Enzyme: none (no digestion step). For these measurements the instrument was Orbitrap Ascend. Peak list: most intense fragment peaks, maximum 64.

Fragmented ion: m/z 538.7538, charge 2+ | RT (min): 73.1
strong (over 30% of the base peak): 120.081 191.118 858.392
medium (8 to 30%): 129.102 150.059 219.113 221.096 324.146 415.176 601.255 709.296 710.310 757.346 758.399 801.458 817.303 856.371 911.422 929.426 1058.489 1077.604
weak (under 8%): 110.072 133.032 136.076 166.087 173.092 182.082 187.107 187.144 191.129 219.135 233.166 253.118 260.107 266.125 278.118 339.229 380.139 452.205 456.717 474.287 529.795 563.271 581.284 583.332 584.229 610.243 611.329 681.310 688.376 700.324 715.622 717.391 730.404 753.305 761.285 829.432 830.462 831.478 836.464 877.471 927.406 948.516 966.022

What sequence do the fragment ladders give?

Precursor (2+) at m/z 538.7538: neutral mass 1075.493 Da.

y ladder, read from the C-terminal end, beginning with water plus a proton (19.018):
y1 150.059: +131.041 = M
y2 278.118: +128.059 = Q
y3 415.176: +137.058 = H
y4 601.255: +186.079 = W
y5 700.324: +99.069 = V
y6 757.346: +57.022 = G
y7 858.392: +101.046 = T
y8 929.426: +71.034 = A
From the end of the y ladder to the whole peptide (MH+): 147.07 = F

Sequence matched: FATGVWHQM (theoretical mass 1075.491 Da).

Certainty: 0.99
Identified fragments:
immonium H 110.072
immonium F 120.081
y1 150.059
internal-AT 173.092
a2 191.118
b2 219.113
y2-H2O 260.107
internal-HQ 266.125
y2 278.118
internal-WH 324.146
y3 415.176
internal-WHQ 452.205
y4-NH3 584.229
y4 601.255
y5 700.324
y6 757.346
y7 858.392
y8-H2O 911.422
y8 929.426